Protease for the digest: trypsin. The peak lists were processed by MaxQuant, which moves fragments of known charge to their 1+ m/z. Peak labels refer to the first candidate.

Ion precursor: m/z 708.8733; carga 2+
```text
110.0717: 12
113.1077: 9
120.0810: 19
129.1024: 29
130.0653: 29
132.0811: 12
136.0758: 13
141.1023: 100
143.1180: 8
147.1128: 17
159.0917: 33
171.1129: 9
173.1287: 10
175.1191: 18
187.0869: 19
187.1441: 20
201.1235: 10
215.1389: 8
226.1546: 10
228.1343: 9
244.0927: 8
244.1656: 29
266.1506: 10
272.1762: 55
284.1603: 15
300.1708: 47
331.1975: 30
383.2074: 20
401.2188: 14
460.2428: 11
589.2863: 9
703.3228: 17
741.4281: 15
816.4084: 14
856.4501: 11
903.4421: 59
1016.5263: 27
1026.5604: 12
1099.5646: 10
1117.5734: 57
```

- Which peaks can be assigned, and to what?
  129.1024 [y1-H2O]; 147.1128 [y1]; 159.0917 [W immonium]; 173.1287 [IS-CO internal]; 187.1441 [TI-CO internal]; 201.1235 [IS internal]; 215.1389 [TI internal]; 226.1546 [y2-H2O]; 228.1343 [LN internal]; 244.0927 [NE internal]; 244.1656 [y2]; 272.1762 [a2]; 300.1708 [b2]; 331.1975 [y3]; 383.2074 [b3-H2O]; 401.2188 [b3]; 460.2428 [y4]; 589.2863 [y5]; 703.3228 [y6]; 816.4084 [y7]; 903.4421 [y8]; 1016.5263 [y9]; 1099.5646 [y10-H2O]; 1117.5734 [y10]

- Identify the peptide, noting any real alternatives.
  1. IWTISLNEESPK (prob. 99%)

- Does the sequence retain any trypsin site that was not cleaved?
  There are none.

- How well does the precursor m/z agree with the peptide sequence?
  The calculated m/z is 708.8721, so the error is +1.7 ppm.

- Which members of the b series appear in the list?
  b2 and b3.